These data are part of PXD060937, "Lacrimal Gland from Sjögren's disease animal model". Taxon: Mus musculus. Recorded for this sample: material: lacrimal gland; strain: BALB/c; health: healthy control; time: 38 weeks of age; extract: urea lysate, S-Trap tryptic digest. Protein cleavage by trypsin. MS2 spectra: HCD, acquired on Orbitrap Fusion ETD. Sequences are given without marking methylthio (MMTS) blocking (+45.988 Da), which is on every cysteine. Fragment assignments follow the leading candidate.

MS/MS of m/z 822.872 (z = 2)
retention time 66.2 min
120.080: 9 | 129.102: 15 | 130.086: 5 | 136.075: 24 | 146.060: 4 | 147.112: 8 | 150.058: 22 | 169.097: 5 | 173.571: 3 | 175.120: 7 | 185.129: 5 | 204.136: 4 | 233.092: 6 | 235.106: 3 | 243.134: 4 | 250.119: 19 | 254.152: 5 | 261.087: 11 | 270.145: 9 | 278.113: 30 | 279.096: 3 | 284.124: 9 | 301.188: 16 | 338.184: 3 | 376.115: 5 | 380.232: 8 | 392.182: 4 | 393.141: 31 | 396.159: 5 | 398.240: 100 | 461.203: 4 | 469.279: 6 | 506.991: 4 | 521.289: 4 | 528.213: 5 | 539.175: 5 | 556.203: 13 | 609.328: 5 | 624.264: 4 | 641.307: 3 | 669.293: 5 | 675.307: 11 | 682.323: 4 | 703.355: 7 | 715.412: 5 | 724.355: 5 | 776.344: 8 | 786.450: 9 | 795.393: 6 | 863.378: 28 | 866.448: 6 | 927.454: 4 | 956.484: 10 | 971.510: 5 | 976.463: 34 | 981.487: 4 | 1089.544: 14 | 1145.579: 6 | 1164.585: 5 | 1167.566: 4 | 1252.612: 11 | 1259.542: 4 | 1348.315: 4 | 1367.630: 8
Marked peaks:
mz,ion
129.102,y1-H2O
130.086,y1-NH3
136.075,imm. Y
147.112,y1
169.097,internal-AP
204.136,y2
250.119,a2
261.087,b2-NH3
278.113,b2
279.096,internal-YD
301.188,y3
376.115,b3-NH3
380.232,y4-H2O
392.182,internal-DYI
393.141,b3
398.240,y4
469.279,y5
528.213,a4
539.175,b4-NH3
556.203,b4
669.293,b5
675.307,y7
776.344,y8
863.378,y9
976.463,y10
1089.544,y11
1252.612,y12
1367.630,y13
First choice: NYDYILSTGCAPPGK
Confidence: confident, 99%
Calculated mass: 1643.7324 Da; Explained intensity: 68%; Cleavages seen: 12 of 14; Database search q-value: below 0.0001; From protein: Glycine N-methyltransferase (Gnmt, Q9QXF8); Residues: 177-191; Protein's organism: Mus musculus; Neutral mass: 1643.729 Da; Order not shown by the fragments: N1-Y2, G9-C10